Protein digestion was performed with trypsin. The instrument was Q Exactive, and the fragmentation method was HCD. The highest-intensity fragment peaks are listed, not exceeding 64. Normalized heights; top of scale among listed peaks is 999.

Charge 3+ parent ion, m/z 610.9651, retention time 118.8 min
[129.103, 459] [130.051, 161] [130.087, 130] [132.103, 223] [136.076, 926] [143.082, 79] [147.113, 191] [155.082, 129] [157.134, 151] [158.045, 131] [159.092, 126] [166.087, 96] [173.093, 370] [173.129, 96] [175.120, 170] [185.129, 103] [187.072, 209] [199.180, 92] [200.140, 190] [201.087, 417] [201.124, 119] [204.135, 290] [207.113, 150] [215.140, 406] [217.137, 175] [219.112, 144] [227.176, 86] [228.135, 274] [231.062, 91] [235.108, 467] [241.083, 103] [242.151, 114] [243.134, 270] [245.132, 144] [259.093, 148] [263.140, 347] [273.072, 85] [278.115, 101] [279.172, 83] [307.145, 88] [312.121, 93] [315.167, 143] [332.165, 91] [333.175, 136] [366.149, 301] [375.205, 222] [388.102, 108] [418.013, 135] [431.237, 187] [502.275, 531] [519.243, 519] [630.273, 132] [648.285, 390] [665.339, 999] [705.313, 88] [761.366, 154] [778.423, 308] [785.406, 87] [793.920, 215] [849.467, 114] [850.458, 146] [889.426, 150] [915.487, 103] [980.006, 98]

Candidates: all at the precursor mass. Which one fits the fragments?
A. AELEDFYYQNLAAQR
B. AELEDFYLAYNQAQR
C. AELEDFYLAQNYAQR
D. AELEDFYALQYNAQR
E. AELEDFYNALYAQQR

E (AELEDFYNALYAQQR). Matches (b and y ions) = 3 for A, 4 for B, 3 for C, 3 for D and 9 for E.

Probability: 0.99
Peak identities: imm Y at 136.08, a2+ at 173.09, y1+ at 175.12, b2+ at 201.09, y5++ at 333.18, y3+ at 431.24, y4+ at 502.28, y5+ at 665.34, b6+ at 705.31, y6+ at 778.42, y7+ at 849.47